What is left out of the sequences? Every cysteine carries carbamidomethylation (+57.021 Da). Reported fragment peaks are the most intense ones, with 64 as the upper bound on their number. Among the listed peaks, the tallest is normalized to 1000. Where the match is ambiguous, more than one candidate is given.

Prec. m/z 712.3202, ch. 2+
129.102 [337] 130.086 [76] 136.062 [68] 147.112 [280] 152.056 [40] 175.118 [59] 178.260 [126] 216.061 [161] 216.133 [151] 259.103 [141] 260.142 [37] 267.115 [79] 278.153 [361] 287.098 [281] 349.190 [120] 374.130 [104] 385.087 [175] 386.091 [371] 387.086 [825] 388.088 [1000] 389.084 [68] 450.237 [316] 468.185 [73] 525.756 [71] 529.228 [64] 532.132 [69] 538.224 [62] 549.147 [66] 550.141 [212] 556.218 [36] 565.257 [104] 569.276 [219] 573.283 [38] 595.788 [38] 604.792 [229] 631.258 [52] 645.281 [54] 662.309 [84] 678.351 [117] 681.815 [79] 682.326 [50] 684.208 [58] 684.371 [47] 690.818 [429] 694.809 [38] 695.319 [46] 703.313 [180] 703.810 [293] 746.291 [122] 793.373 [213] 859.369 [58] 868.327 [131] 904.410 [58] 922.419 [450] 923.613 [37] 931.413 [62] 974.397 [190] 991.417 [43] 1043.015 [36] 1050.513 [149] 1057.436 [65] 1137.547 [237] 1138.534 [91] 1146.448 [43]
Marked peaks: 129.102: y1-H2O, 130.086: y1-NH3, 147.112: y1, 216.061: b2, 216.133: int SK, 259.103: a3, 260.142: y2-H2O, 278.153: y2, 287.098: b3, 349.190: y3, 374.130: b4, 450.237: y4, 525.756: y9++, 529.228: b10-H2O++, 538.224: b10++, 565.257: y5, 569.276: y10++, 595.788: y11-H2O++, 604.792: y11++, 631.258: b6, 662.309: y12++, 678.351: y6, 703.313: precursor-H2O++, 703.810: precursor-NH3++, 746.291: b7, 793.373: y7, 859.369: b8, 904.410: y8-H2O, 922.419: y8, 974.397: b9, 1050.513: y9, 1057.436: b10-H2O, 1137.547: y10
Best candidate: (+43.01)-GDASKEDIDTAMK
Match confidence: fairly high, 85%
Error: -2.7 ppm | Organism: Mus musculus | Measured neutral mass: 1422.626 Da

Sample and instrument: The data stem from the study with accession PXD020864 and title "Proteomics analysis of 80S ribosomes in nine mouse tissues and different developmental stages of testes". The sample originates from Mus musculus. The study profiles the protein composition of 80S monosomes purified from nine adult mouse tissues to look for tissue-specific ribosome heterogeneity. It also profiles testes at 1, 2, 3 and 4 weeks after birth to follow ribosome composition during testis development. The peptides result from digestion with trypsin. Instrument and fragmentation method: Orbitrap Fusion Lumos, HCD.